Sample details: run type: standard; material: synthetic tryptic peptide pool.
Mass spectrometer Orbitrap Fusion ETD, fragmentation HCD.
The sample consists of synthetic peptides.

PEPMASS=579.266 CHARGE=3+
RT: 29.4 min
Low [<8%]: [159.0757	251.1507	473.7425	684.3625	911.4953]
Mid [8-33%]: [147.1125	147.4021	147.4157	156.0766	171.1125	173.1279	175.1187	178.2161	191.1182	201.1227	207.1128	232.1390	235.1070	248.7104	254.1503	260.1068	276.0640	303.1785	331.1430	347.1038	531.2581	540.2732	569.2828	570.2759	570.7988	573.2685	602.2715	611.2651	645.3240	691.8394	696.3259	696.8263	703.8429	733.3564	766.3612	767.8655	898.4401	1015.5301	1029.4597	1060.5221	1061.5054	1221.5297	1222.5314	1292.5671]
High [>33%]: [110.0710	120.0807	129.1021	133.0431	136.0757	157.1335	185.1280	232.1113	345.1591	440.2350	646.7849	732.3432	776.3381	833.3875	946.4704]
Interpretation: ALC[Carbamidomethyl]VAC[Carbamidomethyl]DLTYEHQR (near certain)
PTMs: carbamidomethylation on C3 and carbamidomethylation on C6
Elemental formula: C72H114N22O24S2
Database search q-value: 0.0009
Precursor neutral mass: 1734.776 Da
Peptide ends: one end was not made by the enzyme
Stretches of unproven order: A1-L2
Annotated peaks: [(157.1335, "a2"), (646.7849, "y10++"), (232.1113, "internal-C[Carbamidomethyl]V-CO"), (833.3875, "y6"), (133.0431, "imm. C(cam)"), (732.3432, "y5"), (136.0757, "imm. Y"), (776.3381, "y12++"), (185.1280, "b2"), (345.1591, "b3"), (110.0710, "imm. H"), (946.4704, "y7"), (440.2350, "y3"), (1061.5054, "y8"), (260.1068, "internal-C[Carbamidomethyl]V"), (696.8263, "y11++ isotope"), (696.3259, "y11++"), (1292.5671, "y10"), (569.2828, "y4"), (611.2651, "y9++"), (331.1430, "internal-C[Carbamidomethyl]VA"), (347.1038, "internal-AC[Carbamidomethyl]D"), (175.1187, "y1"), (733.3564, "y5 isotope"), (1222.5314, "y9 isotope"), (303.1785, "y2"), (1221.5297, "y9"), (171.1125, "internal-VA"), (573.2685, "precursor-H2O+++"), (531.2581, "y8++"), (276.0640, "internal-C[Carbamidomethyl]D"), (602.2715, "y9-H2O++"), (473.7425, "y7++")]